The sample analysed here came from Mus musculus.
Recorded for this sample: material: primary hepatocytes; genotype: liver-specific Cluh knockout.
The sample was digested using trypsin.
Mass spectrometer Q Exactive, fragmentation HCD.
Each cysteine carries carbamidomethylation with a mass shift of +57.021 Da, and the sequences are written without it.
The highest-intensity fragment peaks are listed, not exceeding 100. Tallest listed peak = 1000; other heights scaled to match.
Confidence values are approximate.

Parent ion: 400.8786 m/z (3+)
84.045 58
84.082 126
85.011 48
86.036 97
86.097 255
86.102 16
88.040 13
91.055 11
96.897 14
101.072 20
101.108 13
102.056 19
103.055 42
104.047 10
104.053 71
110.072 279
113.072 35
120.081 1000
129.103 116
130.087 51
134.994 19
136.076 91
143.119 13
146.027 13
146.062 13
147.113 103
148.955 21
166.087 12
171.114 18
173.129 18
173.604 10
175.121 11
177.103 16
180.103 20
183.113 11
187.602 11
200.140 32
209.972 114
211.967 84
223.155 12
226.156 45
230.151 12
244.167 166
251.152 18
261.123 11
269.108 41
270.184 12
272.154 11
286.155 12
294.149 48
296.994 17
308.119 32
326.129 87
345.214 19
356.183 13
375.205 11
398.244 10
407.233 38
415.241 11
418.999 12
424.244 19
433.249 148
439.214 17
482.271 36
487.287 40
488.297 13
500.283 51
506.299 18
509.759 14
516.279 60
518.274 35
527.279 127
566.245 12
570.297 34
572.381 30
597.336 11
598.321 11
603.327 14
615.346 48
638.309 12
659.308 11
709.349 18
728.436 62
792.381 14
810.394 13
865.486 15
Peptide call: FGMHLQAATPK
Certainty: confident
Calculated monoisotopic mass: 1199.6121 Da; Precursor error: +1.5 ppm; Intensity explained: 68%; Bonds covered: 8 of 10; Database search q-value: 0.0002; Protein: Ornithine transcarbamylase, mitochondrial (Otc, P11725); Protein's organism: Mus musculus; Order not shown by the fragments: G2-M3
Labelled peaks:
- 84.05: immonium Q-17
- 84.08: immonium K-17
- 86.10: immonium L/I
- 101.07: immonium Q
- 101.11: immonium K
- 104.05: immonium M
- 110.07: immonium H
- 120.08: immonium F
- 129.10: y1-18
- 130.09: y1-17
- 147.11: y1
- 177.10: a2
- 223.16: HL-28 internal
- 226.16: y2-18
- 244.17: y2
- 251.15: HL internal
- 269.11: MH internal
- 326.13: GMH internal
- 345.21: y3
- 398.24: y4-18
- 424.24: y8-18(2+)
- 433.25: y8(2+)
- 439.21: GMHL internal
- 487.29: y5
- 518.27: y10-18(2+)
- 527.28: y10(2+)
- 597.34: y6-18
- 598.32: y6-17
- 615.35: y6
- 728.44: y7
- 865.49: y8